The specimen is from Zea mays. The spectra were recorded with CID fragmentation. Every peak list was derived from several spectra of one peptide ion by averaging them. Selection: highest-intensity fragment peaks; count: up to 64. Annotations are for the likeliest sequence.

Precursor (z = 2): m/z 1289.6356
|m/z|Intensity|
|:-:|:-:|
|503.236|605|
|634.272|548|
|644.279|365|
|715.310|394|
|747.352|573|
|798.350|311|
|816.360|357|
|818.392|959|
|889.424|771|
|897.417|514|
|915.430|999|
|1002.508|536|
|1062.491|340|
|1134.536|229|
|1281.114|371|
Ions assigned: y4 at 503.236; y5 at 634.272; y6 at 747.352; y7 at 818.392; y8 at 889.424; y9 at 1002.508; b6 at 644.279; b7 at 715.310; b8 at 816.360; b9 at 915.430; b10 at 1062.491; b8-H2O at 798.350; b9-H2O at 897.417; p-NH3++ at 1281.114
Rank 1: LAENDTATVFANDTILAALMC(cam)APR, probability 90%
Formula: C110H180N30O37S2; Calculated monoisotopic mass: 2577.2567 Da; Bond coverage: 11 of 23